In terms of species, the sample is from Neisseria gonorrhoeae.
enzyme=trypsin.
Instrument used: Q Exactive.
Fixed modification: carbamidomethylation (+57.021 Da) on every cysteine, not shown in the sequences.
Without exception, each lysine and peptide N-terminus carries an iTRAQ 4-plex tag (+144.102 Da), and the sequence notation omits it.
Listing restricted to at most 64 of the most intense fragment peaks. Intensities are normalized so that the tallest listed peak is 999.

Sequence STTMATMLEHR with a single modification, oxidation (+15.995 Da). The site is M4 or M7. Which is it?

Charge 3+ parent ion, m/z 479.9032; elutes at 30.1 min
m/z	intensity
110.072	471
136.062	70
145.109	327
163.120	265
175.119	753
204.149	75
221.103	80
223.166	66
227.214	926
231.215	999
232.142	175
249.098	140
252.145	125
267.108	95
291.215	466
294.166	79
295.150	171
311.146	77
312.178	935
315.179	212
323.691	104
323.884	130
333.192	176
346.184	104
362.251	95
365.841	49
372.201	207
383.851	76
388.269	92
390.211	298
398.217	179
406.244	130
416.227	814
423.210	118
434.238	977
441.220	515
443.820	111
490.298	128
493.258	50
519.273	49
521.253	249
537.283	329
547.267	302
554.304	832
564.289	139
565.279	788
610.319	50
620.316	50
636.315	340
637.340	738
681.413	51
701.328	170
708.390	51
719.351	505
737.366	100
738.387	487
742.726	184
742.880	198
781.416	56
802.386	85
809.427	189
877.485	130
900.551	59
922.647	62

A modification at M7 accounts for b4 at 565.279, b5 at 636.315 and y5 at 701.328, whereas one at M4 does not. site: M7 | peptide: STTMATM(ox)LEHR.

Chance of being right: 99%
Annotation: 434.24 b3; 312.18 y2; 554.30 y4; 416.23 b3-H2O; 565.28 b4; 175.12 y1; 637.34 y5-CH4SO; 441.22 y3; 719.35 b6-H2O; 738.39 y6-CH4SO; 110.07 Imm-H; 636.32 b5; 537.28 y4-NH3; 145.11 whole tag; 547.27 b4-H2O; 315.18 b2-H2O; 809.43 y7-CH4SO; 333.19 b2; 232.14 b1; 295.15 y2-NH3; 701.33 y5; 249.10 int(EH-H2O); 406.24 a3; 423.21 y3-H2O; 737.37 b6; 267.11 int(EH); 802.39 y6; 294.17 y2-H2O; 204.15 a1